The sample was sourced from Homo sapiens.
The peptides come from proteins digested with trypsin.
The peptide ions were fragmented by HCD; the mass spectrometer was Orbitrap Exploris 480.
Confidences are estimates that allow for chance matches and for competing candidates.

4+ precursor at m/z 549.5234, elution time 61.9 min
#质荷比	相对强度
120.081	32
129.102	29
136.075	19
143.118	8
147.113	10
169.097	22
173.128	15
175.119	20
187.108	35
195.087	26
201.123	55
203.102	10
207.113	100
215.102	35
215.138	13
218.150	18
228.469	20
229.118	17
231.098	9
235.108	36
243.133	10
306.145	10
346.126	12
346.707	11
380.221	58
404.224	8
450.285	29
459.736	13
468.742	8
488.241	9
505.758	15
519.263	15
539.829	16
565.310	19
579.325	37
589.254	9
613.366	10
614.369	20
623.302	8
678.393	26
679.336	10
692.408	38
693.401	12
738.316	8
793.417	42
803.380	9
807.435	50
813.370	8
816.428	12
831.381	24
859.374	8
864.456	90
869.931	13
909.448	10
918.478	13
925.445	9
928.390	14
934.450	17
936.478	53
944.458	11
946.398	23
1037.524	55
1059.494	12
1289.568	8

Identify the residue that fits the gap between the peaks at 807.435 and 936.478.
A difference of 129.043 is observed; it matches glutamate (E), residue mass 129.043.

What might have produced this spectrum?
VDLENRCQSLTEDLEFRK
Probability correct: 99%
Other possibilities: nothing close

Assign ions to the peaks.
y1 +K: 147.11
y3 +FR: 450.29
y4 +E: 579.33
y5 +L: 692.41
y5^2: 346.71
y6 +D: 807.44
y6^2: 404.22
y7 +E: 936.48
y7^2: 468.74
y8 +T: 1037.52
y8^2: 519.26
y14^2: 869.93
y15^2 +E: 934.45
y15^3: 623.30
b2 +VD: 215.10
y1-H2O: 129.10
y7-H2O^2: 459.74
y15-H2O^2: 925.45
a2: 187.11
TED internal: 346.13
imm. F: 120.08

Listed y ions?
y1, y3, y4, y5, y6, y7, y8, y14 and y15.

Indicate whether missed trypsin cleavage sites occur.
2 altogether: after R6 and R17.

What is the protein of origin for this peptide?
Lamin-B1 (LMNB1, P20700), residues 192 to 209.

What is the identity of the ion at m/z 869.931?
m/z 869.931, ion y14^2, the last 14 residues (NRCQSLTEDLEFRK), charge 2+.